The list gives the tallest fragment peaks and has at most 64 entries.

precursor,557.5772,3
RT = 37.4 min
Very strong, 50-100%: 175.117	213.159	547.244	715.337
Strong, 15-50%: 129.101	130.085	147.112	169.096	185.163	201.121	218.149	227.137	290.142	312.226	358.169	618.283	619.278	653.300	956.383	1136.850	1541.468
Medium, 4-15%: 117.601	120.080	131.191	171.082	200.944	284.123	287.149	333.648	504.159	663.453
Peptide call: FREYGMGDPAQEDR
Chance of being right: 0.90
Competing matches: none close
Calculated monoisotopic mass: 1669.7155 Da
Matched intensity: 47%
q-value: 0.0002
Protein's organism: Nitrospira moscoviensis
Order taken from the database: F1-G5, M6-D8, Q11-E12
Ions assigned: 120.08 F immonium, 169.10 int. PA, 175.12 y1, 284.12 int. DPA, 287.15 b2-NH3, 290.14 y2, 358.17 y6(2+), 547.24 y4, 618.28 y5, 653.30 b5, 715.34 y6, 956.38 b8

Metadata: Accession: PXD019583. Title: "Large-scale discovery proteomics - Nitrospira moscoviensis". Sampled organism(s): Nitrospira moscoviensis. The sample was digested using trypsin. The instrument in this experiment was Q Exactive.